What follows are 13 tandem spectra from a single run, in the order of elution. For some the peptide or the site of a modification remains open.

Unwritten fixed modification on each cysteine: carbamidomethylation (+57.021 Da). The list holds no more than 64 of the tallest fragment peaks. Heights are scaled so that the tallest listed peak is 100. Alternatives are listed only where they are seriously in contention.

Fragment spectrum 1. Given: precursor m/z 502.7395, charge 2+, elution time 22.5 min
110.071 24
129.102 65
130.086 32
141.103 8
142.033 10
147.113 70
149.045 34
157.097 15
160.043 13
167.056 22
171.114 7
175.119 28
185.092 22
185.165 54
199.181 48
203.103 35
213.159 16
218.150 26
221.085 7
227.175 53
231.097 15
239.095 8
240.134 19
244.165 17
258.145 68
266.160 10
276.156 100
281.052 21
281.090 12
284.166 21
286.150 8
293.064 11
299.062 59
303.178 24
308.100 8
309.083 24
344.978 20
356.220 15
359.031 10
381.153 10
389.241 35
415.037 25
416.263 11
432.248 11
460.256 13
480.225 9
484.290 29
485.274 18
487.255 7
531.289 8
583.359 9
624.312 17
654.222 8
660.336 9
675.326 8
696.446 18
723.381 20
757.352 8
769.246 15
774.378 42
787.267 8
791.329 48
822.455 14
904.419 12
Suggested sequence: TENEDLQR, fairly high
PTMs: none | Calculated mass: 1003.4571 Da | Error: +7.4 ppm | Cleavages seen: 6 of 7 | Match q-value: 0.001 | Taxon: Bombyx mori | Precursor neutral mass: 1003.464 Da
Fragment matches: y1 (175.119), a2 (203.103), b2 (231.097), y2-NH3 (286.150), y2 (303.178), y3 (416.263), y4 (531.289), y5 (660.336), y6-NH3 (757.352), y6 (774.378)

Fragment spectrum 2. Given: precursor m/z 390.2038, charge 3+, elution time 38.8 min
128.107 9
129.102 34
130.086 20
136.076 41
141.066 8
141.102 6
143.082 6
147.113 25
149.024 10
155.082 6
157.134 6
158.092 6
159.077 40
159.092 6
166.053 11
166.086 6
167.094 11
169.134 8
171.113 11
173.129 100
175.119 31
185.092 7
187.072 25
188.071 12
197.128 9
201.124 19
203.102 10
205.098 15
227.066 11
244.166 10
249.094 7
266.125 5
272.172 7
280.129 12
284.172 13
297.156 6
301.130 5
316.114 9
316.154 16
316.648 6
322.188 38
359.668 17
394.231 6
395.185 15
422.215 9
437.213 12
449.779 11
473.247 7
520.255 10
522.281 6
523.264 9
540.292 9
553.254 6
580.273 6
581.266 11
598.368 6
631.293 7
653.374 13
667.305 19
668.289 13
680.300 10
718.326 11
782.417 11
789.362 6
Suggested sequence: SLDAEIQQHK, high
PTMs: none | Calculated mass: 1167.5884 Da | Error: +1.0 ppm | Cleavages seen: 7 of 9 | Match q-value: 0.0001 | Taxon: Bombyx mori | Precursor neutral mass: 1167.590 Da
Fragment matches: y1-H2O (129.102), y1-NH3 (130.086), y1 (147.113), a2 (173.129), b2 (201.124), y2 (284.172), int(DAE) (316.114), b3 (316.154), y4-H2O (522.281), y4-NH3 (523.264), y4 (540.292), y5 (653.374), y6 (782.417)

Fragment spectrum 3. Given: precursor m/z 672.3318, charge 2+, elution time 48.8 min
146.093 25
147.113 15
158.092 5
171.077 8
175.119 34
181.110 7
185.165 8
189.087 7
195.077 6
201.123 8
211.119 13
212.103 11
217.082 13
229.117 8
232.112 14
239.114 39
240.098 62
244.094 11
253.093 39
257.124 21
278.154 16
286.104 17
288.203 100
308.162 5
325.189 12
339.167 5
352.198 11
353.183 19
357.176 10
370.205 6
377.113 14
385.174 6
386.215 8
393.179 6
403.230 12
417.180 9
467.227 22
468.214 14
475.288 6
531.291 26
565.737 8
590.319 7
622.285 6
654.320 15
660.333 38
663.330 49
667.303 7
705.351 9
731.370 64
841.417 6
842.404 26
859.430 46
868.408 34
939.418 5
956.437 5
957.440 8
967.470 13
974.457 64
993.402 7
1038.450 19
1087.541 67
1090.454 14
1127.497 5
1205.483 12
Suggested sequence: QQLDQAEQDLR, high
PTMs: none | Calculated mass: 1342.6477 Da | Error: +1.0 ppm | Cleavages seen: 9 of 10 | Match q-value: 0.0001 | Precursor neutral mass: 1342.649 Da
Fragment matches: y1-NH3 (158.092), y1 (175.119), int(LD-CO) (201.123), int(LD) (229.117), b2-H2O (239.114), b2-NH3 (240.098), int(DQ) (244.094), b2 (257.124), y2 (288.203), b3-H2O (352.198), b3-NH3 (353.183), int(QLD) (357.176), b3 (370.205), y3 (403.230), b4-H2O (467.227), b4-NH3 (468.214), y4 (531.291), y5 (660.333), precursor-H2O²⁺ (663.330), b6-NH3 (667.303), y6 (731.370), y7-H2O (841.417), y7-NH3 (842.404), y7 (859.430), y8-H2O (956.437), y8 (974.457), b9-H2O (1038.450), y9 (1087.541)
Another precursor seems to contribute: TDCVYDDTNIK, charge 2, m/z 672.29; its peaks: y1 (147.113), b2 (217.082), b3 (377.113), y4 (475.288), y5 (590.319), y7 (868.408), y8 (967.470)

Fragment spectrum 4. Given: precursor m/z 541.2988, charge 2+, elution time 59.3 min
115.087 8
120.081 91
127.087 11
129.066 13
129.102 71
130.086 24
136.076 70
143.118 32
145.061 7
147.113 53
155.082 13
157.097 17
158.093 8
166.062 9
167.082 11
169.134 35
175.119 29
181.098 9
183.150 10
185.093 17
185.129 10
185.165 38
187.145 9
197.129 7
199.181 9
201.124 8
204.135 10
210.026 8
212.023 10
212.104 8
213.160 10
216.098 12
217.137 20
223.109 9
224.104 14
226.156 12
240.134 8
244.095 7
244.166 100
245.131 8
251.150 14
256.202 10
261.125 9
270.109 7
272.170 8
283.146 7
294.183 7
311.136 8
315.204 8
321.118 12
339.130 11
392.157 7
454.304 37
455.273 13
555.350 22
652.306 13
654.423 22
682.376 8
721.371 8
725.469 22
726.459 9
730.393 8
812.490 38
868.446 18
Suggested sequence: DGPSAVTPLPK, high
PTMs: none | Calculated mass: 1080.5815 Da | Error: +1.4 ppm | Cleavages seen: 7 of 10 | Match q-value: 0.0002 | Taxon: Bombyx mori | Precursor neutral mass: 1080.583 Da
Fragment matches: y1-H2O (129.102), y1-NH3 (130.086), a2 (145.061), y1 (147.113), y2-H2O (226.156), y2 (244.166), b3 (270.109), b4-H2O (339.130), y4 (454.304), y9²⁺ (455.273), y5 (555.350), y6 (654.423), y8 (812.490)

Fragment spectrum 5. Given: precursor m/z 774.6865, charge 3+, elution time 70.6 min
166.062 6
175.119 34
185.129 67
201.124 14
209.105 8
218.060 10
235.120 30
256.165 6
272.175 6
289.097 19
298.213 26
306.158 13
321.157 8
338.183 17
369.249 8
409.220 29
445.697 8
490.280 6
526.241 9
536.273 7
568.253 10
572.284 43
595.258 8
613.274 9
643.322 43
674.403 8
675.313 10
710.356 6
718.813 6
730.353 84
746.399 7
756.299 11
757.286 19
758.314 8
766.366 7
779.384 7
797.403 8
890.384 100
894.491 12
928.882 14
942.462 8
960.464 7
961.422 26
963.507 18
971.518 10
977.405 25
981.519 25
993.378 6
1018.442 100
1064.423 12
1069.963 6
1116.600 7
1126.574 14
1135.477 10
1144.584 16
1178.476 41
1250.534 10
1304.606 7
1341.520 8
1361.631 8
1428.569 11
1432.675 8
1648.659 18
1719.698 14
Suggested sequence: AIIAPHAGYSYCGACSAYAYR, high
PTMs: only the fixed ones | Calculated mass: 2321.0358 Da | Error: +0.8 ppm | Cleavages seen: 18 of 20 | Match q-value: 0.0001 | Taxon: Bombyx mori | Precursor neutral mass: 2321.038 Da
Fragment matches: y1 (175.119), b2 (185.129), int(HA) (209.105), int(CG) (218.060), int(PH) (235.120), int(CGA) (289.097), b3 (298.213), int(APH) (306.158), y2-NH3 (321.157), y2 (338.183), b4 (369.249), y3 (409.220), y7²⁺ (445.697), int(PHAGY) (526.241), y4 (572.284), int(PHAGYS) (613.274), y5 (643.322), b7 (674.403), y6 (730.353), y7 (890.384), b9 (894.491), y16²⁺ (928.882), y8 (961.422), b10-H2O (963.507), y17²⁺ (977.405), b10 (981.519), y9 (1018.442), b11-H2O (1126.574), b11 (1144.584), y10 (1178.476), b12 (1304.606), b13 (1361.631), y12 (1428.569), b14 (1432.675), y14 (1648.659), y15 (1719.698)

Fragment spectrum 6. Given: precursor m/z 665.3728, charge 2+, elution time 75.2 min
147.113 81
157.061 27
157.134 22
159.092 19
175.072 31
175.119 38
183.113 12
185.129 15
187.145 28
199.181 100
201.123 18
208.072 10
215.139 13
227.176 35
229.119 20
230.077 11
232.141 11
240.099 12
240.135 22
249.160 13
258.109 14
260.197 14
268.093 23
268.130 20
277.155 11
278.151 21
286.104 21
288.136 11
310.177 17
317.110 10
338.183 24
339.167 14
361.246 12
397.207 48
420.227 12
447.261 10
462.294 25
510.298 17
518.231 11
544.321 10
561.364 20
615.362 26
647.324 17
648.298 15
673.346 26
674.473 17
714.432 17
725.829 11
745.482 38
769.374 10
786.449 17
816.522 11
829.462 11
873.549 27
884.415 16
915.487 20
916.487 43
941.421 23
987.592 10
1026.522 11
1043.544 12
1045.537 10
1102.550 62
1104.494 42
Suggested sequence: LDNNGAALVTTLK, high
PTMs: none | Calculated mass: 1328.7300 Da | Error: +0.8 ppm | Cleavages seen: 10 of 12 | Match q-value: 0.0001 | Taxon: Bombyx mori | Precursor neutral mass: 1328.731 Da
Fragment matches: y1 (147.113), a2 (201.123), b2 (229.119), y2 (260.197), y3 (361.246), y4 (462.294), y5 (561.364), y7 (745.482), y8 (816.522), y9 (873.549), y10 (987.592)

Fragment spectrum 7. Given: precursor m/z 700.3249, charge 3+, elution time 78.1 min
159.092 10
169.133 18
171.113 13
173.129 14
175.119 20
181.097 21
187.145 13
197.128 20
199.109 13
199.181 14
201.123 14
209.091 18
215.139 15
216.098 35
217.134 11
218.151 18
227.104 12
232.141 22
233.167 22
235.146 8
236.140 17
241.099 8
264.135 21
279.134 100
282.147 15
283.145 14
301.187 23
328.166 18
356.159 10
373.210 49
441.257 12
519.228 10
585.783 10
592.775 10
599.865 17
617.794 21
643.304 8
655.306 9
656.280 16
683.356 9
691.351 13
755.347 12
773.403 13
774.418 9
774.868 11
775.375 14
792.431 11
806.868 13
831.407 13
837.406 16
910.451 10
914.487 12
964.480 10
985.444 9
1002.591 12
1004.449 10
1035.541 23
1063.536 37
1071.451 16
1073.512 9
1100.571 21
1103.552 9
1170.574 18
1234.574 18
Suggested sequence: EPFLSQYPYHAAM(+15.99)AGAMAK, low or EPFLSQYPYHAAMAGAM(+15.99)AK, very low
Too few site-determining ions to place the modification firmly.
Taxon: Bombyx mori | Precursor neutral mass: 2097.953 Da
Fragment matches for the first candidate: a2 (199.109), y2-NH3 (201.123), b2-H2O (209.091), y2 (218.151), b2 (227.104), b3-H2O (356.159), y12²⁺ (617.794), y9-CH4SO (773.403), y15-CH4SO²⁺ (774.868), y15-CH4SO²⁺ 13C (775.375), y15²⁺ (806.868), y9 (837.406), y12-CH4SO (1170.574), y12 (1234.574)

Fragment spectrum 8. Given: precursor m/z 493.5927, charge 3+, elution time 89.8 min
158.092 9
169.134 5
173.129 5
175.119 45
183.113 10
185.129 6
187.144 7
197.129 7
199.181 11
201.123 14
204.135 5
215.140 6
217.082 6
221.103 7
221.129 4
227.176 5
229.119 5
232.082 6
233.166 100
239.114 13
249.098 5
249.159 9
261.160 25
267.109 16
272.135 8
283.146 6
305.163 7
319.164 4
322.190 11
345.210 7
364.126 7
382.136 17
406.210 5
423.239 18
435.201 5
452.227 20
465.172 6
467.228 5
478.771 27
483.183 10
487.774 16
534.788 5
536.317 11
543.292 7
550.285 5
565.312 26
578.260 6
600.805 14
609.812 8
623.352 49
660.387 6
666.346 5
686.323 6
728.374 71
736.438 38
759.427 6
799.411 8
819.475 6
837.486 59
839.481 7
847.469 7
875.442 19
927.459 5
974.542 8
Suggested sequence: FIDEHTLSITFR, high
PTMs: none | Calculated mass: 1477.7565 Da | Error: -0.2 ppm | Cleavages seen: 10 of 11 | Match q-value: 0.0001 | Taxon: Bombyx mori | Precursor neutral mass: 1477.756 Da
Fragment matches: y1-NH3 (158.092), int(LS-CO) (173.129), y1 (175.119), int(LS-H2O) (183.113), int(TL-CO) (187.144), int(TL-H2O) (197.129), int(LS) (201.123), int(TL) (215.140), int(HT-H2O) (221.103), int(ID) (229.119), a2 (233.166), int(HT) (239.114), int(EH-H2O) (249.098), b2 (261.160), int(EH) (267.109), y2-NH3 (305.163), y2 (322.190), int(DEH-H2O) (364.126), int(DEH) (382.136), y3-NH3 (406.210), y3 (423.239), y8-H2O²⁺ (478.771), int(DEHT) (483.183), y8²⁺ (487.774), y4 (536.317), y9-H2O²⁺ (543.292), y10-H2O²⁺ (600.805), y10²⁺ (609.812), y5 (623.352), y11²⁺ (666.346), y6 (736.438), y7-H2O (819.475), y7 (837.486), y8 (974.542)

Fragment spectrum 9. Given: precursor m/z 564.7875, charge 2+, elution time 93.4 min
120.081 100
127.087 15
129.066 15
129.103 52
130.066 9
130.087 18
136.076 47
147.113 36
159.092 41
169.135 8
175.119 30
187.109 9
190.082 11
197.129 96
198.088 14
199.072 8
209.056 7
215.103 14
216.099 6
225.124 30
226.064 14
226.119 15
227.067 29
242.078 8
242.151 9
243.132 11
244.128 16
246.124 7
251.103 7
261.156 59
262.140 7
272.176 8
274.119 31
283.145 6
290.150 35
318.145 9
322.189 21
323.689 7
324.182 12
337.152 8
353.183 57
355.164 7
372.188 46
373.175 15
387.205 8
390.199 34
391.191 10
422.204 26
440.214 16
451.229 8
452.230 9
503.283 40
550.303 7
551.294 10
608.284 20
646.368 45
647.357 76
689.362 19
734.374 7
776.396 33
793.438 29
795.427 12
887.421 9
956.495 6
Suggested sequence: (-17.03)-QIQSWIENK, high
PTMs: cyclisation to pyroglutamate on the N-terminus | Calculated mass: 1127.5611 Da | Error: -0.6 ppm | Cleavages seen: 7 of 8 | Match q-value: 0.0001 | Precursor neutral mass: 1127.560 Da
Fragment matches: y1-H2O (129.103), y1-NH3 (130.087), y1 (147.113), imm. W (159.092), a2 (197.129), int(QS-H2O) (198.088), int(QS) (216.099), b2 (225.124), int(IQ) (242.151), int(IE) (243.132), y2-NH3 (244.128), int(SW-CO) (246.124), y2 (261.156), int(SW) (274.119), b3 (353.183), y3-H2O (372.188), y3-NH3 (373.175), int(SWI) (387.205), y3 (390.199), b4-H2O (422.204), b4 (440.214), y4 (503.283), b5-H2O (608.284), y5 (689.362), y6 (776.396), y7-NH3 (887.421)

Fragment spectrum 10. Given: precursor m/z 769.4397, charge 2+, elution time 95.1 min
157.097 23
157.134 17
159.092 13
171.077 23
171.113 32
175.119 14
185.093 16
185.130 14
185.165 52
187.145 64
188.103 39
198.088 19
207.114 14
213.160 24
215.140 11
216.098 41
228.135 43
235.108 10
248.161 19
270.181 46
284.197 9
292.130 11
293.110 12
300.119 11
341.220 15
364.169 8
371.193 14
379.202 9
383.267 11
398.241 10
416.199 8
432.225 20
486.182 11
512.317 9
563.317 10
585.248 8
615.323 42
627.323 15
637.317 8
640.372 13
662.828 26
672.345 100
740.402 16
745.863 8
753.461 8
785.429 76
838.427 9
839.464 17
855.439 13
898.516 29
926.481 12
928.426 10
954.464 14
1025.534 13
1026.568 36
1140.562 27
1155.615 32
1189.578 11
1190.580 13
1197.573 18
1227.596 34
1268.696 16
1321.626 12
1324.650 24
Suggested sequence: AVVLEQILGPGGGTAR, high
PTMs: none | Calculated mass: 1536.8624 Da | Error: +1.6 ppm | Cleavages seen: 9 of 15 | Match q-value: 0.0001 | Precursor neutral mass: 1536.865 Da
Fragment matches: b2 (171.113), y1 (175.119), int(GGT-H2O) (198.088), int(GGT) (216.098), b3 (270.181), int(ILG) (284.197), int(LEQ) (371.193), b4 (383.267), b5 (512.317), y7 (615.323), b6 (640.372), y8 (672.345), b7 (753.461), y9 (785.429), y10 (898.516), y11 (1026.568), y12 (1155.615), y13 (1268.696)

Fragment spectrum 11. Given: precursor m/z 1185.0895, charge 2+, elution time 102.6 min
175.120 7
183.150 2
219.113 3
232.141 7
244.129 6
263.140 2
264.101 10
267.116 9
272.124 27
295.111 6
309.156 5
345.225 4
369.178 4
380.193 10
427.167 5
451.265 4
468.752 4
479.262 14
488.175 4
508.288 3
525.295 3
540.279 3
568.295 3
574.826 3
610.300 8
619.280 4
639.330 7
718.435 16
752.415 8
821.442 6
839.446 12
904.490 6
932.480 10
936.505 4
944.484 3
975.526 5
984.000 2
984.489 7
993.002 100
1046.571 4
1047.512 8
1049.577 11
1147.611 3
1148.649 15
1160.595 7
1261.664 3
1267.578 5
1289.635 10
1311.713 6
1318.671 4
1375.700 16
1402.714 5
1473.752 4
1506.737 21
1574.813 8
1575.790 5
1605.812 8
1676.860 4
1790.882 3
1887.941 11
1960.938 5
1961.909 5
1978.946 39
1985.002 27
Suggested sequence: DGVIPPNAVMGGNTAAGEPLYIGR, fairly high
PTMs: none | Calculated mass: 2368.1845 Da | Error: -8.5 ppm | Cleavages seen: 19 of 23 | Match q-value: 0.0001 | Taxon: Bombyx mori | Precursor neutral mass: 2368.164 Da
Fragment matches: y1 (175.120), y2 (232.141), a3 (244.129), b3 (272.124), int(PPN) (309.156), y3 (345.225), int(PPNA) (380.193), int(PPNAV) (479.262), y4 (508.288), int(PPNAVM) (610.300), y6 (718.435), y8 (904.490), y19²⁺ (944.484), y9 (975.526), y20-H2O²⁺ (984.000), y20-NH3²⁺ (984.489), y20²⁺ (993.002), y10 (1046.571), y11 (1147.611), y12 (1261.664), y13 (1318.671), y14 (1375.700), y15 (1506.737), y16 (1605.812), y17 (1676.860), y18 (1790.882), y19 (1887.941), y20 (1985.002)

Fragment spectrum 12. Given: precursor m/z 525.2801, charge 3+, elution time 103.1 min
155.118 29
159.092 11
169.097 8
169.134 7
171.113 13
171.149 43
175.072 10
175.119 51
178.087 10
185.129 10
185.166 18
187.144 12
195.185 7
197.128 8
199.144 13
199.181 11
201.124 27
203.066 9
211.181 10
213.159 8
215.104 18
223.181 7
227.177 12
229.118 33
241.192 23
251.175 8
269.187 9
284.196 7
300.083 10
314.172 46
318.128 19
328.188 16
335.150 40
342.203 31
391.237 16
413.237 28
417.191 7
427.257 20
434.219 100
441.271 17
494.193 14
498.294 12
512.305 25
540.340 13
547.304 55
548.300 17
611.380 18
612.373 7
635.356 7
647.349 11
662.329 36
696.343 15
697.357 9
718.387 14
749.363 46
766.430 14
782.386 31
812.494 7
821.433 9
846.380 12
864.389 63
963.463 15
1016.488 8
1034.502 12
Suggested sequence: VVDLLAVDSDIVCR, high
PTMs: only the fixed ones | Calculated mass: 1572.8181 Da | Error: +0.2 ppm | Cleavages seen: 12 of 13 | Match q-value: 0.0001 | Taxon: Bombyx mori | Precursor neutral mass: 1572.818 Da
Fragment matches: int(AV) (171.113), a2 (171.149), int(DS-CO) (175.072), y1 (175.119), int(LA) (185.129), int(IV-CO) (185.166), b2 (199.144), int(LL-CO) (199.181), int(DL-CO) (201.124), int(DS) (203.066), int(IV) (213.159), int(VD) (215.104), int(LL) (227.177), int(DL) (229.118), int(LAV) (284.196), b3 (314.172), int(VDL) (328.188), y2 (335.150), int(DLL) (342.203), y3-NH3 (417.191), b4 (427.257), y3 (434.219), int(VDLL) (441.271), b5 (540.340), y4 (547.304), b6 (611.380), y5 (662.329), y6 (749.363), y7-H2O (846.380), y7 (864.389), y8 (963.463), y9-H2O (1016.488), y9 (1034.502)

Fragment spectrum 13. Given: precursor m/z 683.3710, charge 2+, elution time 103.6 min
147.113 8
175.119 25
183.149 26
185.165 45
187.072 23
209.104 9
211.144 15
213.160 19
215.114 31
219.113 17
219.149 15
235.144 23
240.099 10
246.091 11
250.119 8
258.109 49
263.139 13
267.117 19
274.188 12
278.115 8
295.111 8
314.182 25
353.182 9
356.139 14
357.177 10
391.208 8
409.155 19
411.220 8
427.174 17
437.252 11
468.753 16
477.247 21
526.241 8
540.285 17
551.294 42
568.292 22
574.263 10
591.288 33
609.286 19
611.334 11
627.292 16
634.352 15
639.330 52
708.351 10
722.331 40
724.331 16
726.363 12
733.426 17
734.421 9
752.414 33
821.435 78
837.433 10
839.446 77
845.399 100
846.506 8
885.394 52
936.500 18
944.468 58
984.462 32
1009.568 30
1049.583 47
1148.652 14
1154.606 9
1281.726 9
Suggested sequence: DAAVYLVTSLASR, fairly high
PTMs: none | Calculated mass: 1364.7300 Da | Error: -1.9 ppm | Cleavages seen: 7 of 12 | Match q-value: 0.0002 | Taxon: Bombyx mori | Precursor neutral mass: 1364.727 Da
Fragment matches: y1 (175.119), b2 (187.072), b3-H2O (240.099), b3 (258.109), b4 (357.177), y6 (634.352), y7 (733.426), y8 (846.506), y9 (1009.568)

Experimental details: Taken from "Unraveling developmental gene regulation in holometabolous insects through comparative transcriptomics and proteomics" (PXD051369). Species of origin: Bombyx mori. Sample details: material: whole animal; time: egg, freshly laid (white); stage: egg. Enzymatic digestion was performed using trypsin. How were the spectra acquired? On Orbitrap Exploris 480, using HCD.